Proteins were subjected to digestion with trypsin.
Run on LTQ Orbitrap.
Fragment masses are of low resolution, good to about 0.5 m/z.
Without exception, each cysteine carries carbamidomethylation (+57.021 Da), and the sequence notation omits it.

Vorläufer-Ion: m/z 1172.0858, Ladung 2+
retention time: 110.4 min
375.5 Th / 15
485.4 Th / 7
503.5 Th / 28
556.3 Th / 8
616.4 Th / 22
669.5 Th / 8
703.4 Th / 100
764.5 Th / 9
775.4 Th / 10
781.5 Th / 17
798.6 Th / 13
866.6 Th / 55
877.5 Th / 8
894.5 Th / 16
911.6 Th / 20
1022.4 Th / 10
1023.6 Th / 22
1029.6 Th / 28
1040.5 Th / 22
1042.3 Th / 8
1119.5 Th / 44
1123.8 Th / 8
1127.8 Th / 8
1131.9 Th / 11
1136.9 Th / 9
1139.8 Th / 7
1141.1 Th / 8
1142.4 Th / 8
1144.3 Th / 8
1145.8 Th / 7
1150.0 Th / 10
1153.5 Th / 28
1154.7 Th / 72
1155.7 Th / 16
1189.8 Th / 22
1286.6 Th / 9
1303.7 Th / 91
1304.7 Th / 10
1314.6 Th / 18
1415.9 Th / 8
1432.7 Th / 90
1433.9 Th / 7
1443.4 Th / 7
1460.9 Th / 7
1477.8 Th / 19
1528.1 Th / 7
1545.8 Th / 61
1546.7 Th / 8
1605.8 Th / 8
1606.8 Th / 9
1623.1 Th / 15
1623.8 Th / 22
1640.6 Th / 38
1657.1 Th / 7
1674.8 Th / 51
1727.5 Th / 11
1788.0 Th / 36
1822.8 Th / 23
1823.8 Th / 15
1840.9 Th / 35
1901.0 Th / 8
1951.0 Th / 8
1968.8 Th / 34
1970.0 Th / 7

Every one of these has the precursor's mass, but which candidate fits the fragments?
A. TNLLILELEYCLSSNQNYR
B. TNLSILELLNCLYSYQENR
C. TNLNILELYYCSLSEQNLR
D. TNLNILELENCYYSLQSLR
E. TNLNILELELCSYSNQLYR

Answer: D, TNLNILELENCYYSLQSLR. b and y ions with a match: 6 for A, 1 for B, 10 for C, 26 for D and 13 for E.

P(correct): 99%
Ion assignments:
375.5	y3
485.4	y4-H2O
503.5	y4
556.3	b5
616.4	y5
669.5	b6
703.4	y6
764.5	y12-H2O(2+)
781.5	b7-NH3
798.6	b7
866.6	y7
894.5	b8-NH3
911.6	b8
1023.6	b9-NH3
1029.6	y8
1040.5	b9
1154.7	b10
1155.7	b10+i
1189.8	y9
1286.6	y10-NH3
1303.7	y10
1304.7	y10+i
1314.6	b11
1432.7	y11
1433.9	y11+i
1460.9	b12-NH3
1477.8	b12
1545.8	y12
1546.7	y12+i
1623.8	b13-NH3
1674.8	y13
1788.0	y14
1822.8	b15-H2O
1823.8	b15-H2O+i
1840.9	b15
1901.0	y15
1951.0	b16-H2O
1968.8	b16
1970.0	b16+i